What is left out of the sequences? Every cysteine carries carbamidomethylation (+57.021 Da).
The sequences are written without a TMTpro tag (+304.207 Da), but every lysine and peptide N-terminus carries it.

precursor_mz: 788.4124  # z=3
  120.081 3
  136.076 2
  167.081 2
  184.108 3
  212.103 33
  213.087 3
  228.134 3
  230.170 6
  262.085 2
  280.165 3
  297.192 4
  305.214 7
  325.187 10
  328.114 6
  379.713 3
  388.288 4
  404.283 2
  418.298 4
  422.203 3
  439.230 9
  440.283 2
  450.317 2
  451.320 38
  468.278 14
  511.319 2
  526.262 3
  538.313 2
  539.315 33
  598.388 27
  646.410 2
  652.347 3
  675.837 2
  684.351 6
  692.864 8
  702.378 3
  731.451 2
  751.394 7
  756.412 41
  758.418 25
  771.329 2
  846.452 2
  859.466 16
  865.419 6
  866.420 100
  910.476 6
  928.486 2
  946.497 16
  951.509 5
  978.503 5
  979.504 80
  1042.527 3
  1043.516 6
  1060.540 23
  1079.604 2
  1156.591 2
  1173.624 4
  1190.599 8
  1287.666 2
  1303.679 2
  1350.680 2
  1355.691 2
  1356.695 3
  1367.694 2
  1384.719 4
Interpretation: YAPDDIPNINSTCFK (prob. 99%)
Modified residues: only the fixed ones; Theoretical neutral mass: 2362.2124 Da; Mass error: +1.2 ppm; Share of listed intensity explained: 82%; Bonds covered: 13 of 14; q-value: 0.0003; Source protein: Afadin (AFDN, P55196); Taxon: Homo sapiens; Order not fixed by the main ion series: P3-D4
Peaks accounted for: y1 (451.320); y2 (598.388); y3 (758.418); y3++ (379.713); y4 (859.466); y5 (946.497); y6 (1060.540); y7 (1173.624); y8 (1287.666); y9 (1384.719); y9++ (692.864); b1 (468.278); b2 (539.315); b4 (751.394); b5 (866.420); b6 (979.504); b8 (1190.599); b9 (1303.679); y5-H2O (928.486); y6-H2O (1042.527); y6-NH3 (1043.516); y7-NH3 (1156.591); y9-NH3 (1367.694); y9-NH3++ (684.351); a1 (440.283); a2 (511.319); a6 (951.509); internal-PN-CO (184.108); internal-PN (212.103); internal-PD (213.087); internal-NI (228.134); internal-TC (262.085); internal-IPN (325.187); internal-PDD (328.114); internal-PNIN (439.230); internal-PNINS (526.262); imm F (120.081); imm Y (136.076); whole tag (305.214)

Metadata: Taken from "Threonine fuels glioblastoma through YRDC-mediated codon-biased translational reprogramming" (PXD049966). In terms of species, the sample is from Homo sapiens. Recorded for this sample: strain: GSC456; material: glioblastoma stem cells; health: glioblastoma; fraction: 04. The proteins underwent trypsin digestion. Spectra were acquired by HCD fragmentation; the instrument was Orbitrap Fusion Lumos.